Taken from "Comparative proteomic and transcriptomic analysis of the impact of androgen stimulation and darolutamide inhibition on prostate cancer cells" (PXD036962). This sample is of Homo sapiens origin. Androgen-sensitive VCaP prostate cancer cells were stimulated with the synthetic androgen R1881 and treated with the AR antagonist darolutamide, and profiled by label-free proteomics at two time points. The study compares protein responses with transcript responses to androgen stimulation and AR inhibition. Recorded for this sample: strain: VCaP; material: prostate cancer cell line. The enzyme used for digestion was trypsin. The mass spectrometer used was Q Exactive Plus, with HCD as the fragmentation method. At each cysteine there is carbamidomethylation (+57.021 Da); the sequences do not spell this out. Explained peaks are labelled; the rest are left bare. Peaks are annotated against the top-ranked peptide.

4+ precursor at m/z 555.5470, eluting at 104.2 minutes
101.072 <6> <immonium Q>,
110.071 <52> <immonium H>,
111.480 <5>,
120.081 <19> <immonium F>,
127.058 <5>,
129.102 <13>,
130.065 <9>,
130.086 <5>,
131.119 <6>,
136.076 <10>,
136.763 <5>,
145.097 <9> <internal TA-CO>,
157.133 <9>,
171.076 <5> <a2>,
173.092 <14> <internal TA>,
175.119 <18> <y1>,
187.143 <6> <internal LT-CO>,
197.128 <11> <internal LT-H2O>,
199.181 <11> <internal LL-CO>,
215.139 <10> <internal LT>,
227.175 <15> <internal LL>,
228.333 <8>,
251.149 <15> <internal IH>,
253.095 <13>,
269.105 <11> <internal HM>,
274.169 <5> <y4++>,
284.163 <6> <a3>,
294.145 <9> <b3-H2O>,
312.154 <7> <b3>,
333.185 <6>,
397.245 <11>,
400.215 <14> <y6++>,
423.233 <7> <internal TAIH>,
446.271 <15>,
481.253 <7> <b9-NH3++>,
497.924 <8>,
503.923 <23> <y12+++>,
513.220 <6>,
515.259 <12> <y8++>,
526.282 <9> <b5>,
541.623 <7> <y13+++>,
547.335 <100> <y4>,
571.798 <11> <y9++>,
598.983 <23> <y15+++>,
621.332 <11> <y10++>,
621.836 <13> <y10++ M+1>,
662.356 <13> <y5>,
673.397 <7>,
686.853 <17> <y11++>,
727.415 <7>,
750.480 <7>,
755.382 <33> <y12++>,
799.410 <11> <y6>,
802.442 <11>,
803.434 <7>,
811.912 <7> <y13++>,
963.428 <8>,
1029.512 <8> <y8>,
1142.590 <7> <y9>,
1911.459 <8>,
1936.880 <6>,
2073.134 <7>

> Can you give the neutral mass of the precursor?
The neutral mass is 2218.159 Da, from (m/z − 1.00728) × 4.

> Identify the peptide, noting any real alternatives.
(-17.03)-QSLLTAIHMVLTEHDPFKR (high, 99%)
Likely interfering peptide: KGLLPQILENLLSAR (3+, m/z 555.68): y3 at 333.19, y4 at 446.27, y6 at 673.40, b7 at 750.48, y7 at 802.44